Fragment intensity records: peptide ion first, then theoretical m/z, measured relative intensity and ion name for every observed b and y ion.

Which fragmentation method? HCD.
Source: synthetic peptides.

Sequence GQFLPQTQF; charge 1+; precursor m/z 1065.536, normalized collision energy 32
186.087 74 b2
294.145 8 y2
333.156 82 b3
395.193 31 y3
446.240 8 b4
523.251 6 y4
620.304 100 y5
733.388 7 y6
772.399 3 b7

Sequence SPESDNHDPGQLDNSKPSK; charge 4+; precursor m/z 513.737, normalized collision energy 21
185.092 14 b2
441.665 71 b8^2
512.918 43 y14^3
580.271 29 y16^3
585.809 100 y11^2
623.285 71 y17^3
643.323 14 y12^2
655.636 14 y18^3

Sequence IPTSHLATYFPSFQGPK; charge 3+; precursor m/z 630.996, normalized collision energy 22
211.144 2 b2
301.187 2 y3
325.187 2 b6^2
360.706 4 b7^2
380.703 53 y7^2
411.229 4 b8^2
454.237 16 y8^2
492.761 15 b9^2
536.283 3 b5
566.295 17 b10^2
576.314 2 y5
586.293 1 y10^2
649.367 2 b6
663.346 8 y6
720.404 3 b7
760.399 100 y7
821.452 6 b8
840.923 4 y15^2
889.449 16 y16^2
907.467 14 y8
984.515 20 b9
1070.531 3 y9
1131.583 14 b10
1171.578 2 y10

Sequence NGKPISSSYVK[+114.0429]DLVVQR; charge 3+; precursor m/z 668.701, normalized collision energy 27
175.119 14 y1
300.167 11 b3
303.178 18 y2
386.203 6 b8^2
402.246 40 y3
486.285 40 y7^2
501.314 37 y4
510.303 7 b5
535.819 30 y8^2
614.398 39 y5
617.351 8 y9^2
638.338 16 b11^2
695.852 14 b12^2
729.425 97 y6
747.899 10 y12^2
752.394 8 b13^2
771.400 23 b8
801.928 7 b14^2
851.462 7 b15^2
852.968 100 y14^2
934.463 29 b9
971.563 73 y7
1033.531 33 b10
1070.632 16 y8
1233.695 6 y9

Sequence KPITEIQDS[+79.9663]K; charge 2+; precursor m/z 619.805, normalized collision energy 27
147.113 25 y1
226.155 63 b2
314.111 49 y2
339.239 53 b3
429.138 9 y3
440.287 17 b4
555.758 59 y9^2
569.329 25 b5
670.281 13 y5
682.413 36 b6
799.323 12 y6
810.472 45 b7
900.371 57 y7
925.499 77 b8
1092.497 9 b9
1110.508 100 y9

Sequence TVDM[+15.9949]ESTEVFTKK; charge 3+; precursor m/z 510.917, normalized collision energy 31
147.113 28 y1
201.123 39 b2
275.208 11 y2
311.700 3 y5^2
376.255 15 y3
463.186 4 b4
470.261 4 y8^2
523.324 35 y4
534.782 6 y9^2
592.228 4 b5
608.300 20 y10^2
622.392 15 y5
665.813 100 y11^2
715.348 13 y12^2
751.435 14 y6
852.483 14 y7
939.515 22 y8
1068.557 21 y9

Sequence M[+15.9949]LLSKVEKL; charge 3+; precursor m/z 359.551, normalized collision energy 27
132.102 39 y1
244.658 16 y4^2
260.197 53 y2
261.127 15 b2
308.705 22 y5^2
352.221 100 y6^2
374.211 10 b3
389.239 63 y3
408.763 86 y7^2
465.305 10 y8^2
488.308 60 y4
616.403 22 y5
703.435 79 y6
816.519 10 y7

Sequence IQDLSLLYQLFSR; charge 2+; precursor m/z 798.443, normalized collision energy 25
175.119 4 y1
242.150 55 b2
262.151 13 y2
357.177 65 b3
409.219 19 y3
470.261 17 b4
522.303 17 y4
557.293 20 b5
620.358 4 y10^2
650.362 28 y5
670.377 31 b6
741.901 16 y12^2
783.461 13 b7
813.425 78 y6
926.509 100 y7
946.524 5 b8
1039.594 58 y8
1074.583 5 b9
1126.625 73 y9
1187.667 3 b10
1239.710 26 y10
1354.737 87 y11

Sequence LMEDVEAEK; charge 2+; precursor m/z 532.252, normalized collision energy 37
147.113 40 y1
245.132 31 b2
276.155 40 y2
347.193 100 y3
374.174 2 b3
476.235 56 y4
489.201 2 b4
575.304 55 y5
690.330 48 y6
819.373 100 y7
950.414 45 y8

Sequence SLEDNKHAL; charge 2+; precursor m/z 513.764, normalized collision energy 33
132.102 10 y1
201.123 87 b2
203.139 24 y2
291.672 5 y5^2
330.166 7 b3
340.198 58 y3
349.185 4 y6^2
412.698 22 b7^2
413.706 26 y7^2
445.193 3 b4
448.217 16 b8^2
468.293 9 y4
470.248 29 y8^2
559.236 2 b5
582.336 21 y5
687.331 3 b6
697.363 46 y6
824.390 3 b7
826.405 100 y7
895.427 3 b8
939.489 3 y8

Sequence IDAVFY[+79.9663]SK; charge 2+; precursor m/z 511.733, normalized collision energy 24
147.113 2 y1
229.118 59 b2
234.145 4 y2
300.155 45 b3
362.159 2 y5^2
397.678 2 y6^2
399.224 10 b4
477.174 15 y3
546.292 2 b5
624.243 100 y4
723.311 38 y5
794.348 85 y6
909.375 56 y7

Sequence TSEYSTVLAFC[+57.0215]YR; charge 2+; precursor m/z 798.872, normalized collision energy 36
175.119 23 y1
189.087 18 b2
318.130 20 b3
338.182 11 y2
481.193 25 b4
498.213 20 y3
645.281 35 y4
716.318 78 y5
829.403 100 y6
928.471 46 y7
1029.519 52 y8
1099.531 4 b10
1116.551 71 y9
1279.614 37 y10
1408.657 12 y11